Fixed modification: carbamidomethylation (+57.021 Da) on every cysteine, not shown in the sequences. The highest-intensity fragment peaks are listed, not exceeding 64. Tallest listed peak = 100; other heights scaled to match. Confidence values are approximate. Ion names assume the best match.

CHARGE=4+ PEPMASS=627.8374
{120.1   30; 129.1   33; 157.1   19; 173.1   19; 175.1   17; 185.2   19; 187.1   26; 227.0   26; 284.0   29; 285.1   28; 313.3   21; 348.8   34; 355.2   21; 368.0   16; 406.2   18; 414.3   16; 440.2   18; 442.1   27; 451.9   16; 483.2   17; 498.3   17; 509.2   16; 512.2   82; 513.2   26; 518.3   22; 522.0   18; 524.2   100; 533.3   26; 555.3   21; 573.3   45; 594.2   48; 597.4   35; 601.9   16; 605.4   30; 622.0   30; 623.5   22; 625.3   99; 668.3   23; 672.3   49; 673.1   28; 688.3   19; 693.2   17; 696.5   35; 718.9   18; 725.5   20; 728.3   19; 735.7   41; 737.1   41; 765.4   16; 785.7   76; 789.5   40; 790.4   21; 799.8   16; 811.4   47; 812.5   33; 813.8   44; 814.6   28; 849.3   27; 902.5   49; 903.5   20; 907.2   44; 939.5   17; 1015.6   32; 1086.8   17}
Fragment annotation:
y5: 573.3
y6 +D: 688.3
y7 +T: 789.5
y8 +L: 902.5
y8^2+: 451.9
y9 +I: 1015.6
y10 +A: 1086.8
y13^2+ +GVT: 672.3
y14^2+ +E: 737.1
y15^2+ +P: 785.7
y15^3+: 524.2
y16^2+ +G: 813.8
y18^2+ +DA: 907.2
y18^3+: 605.4
b4: 512.2
b5 +L: 625.3
b5^2+: 313.3
b6 +A: 696.5
b6^2+: 348.8
b7 +D: 811.4
b7^2+: 406.2
b9 +AG: 939.5
y1-H2O: 129.1
y5-H2O: 555.3
p-H2O^4+: 623.5
Imm-F: 120.1
b4 13C: 513.2
y7 13C: 790.4
y8 13C: 903.5
First choice: HFLNLADAGPEGVTAILTDAQARK, almost certain
Elemental formula: C110H178N32O35
Theoretical neutral mass: 2507.3132 Da
Error: +2.9 ppm
Measured neutral mass: 2507.320 Da

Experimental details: Organisms in this study: Rhizobium sp. Leaf68 and Sphingomonas sp. Leaf257. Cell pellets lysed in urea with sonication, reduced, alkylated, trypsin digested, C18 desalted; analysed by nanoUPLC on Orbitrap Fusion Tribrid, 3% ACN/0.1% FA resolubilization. Proteolytic enzyme: trypsin. Fragmentation was carried out by HCD, with Orbitrap Fusion as the instrument. Fragments were measured at unit resolution, so match them within 0.5 m/z.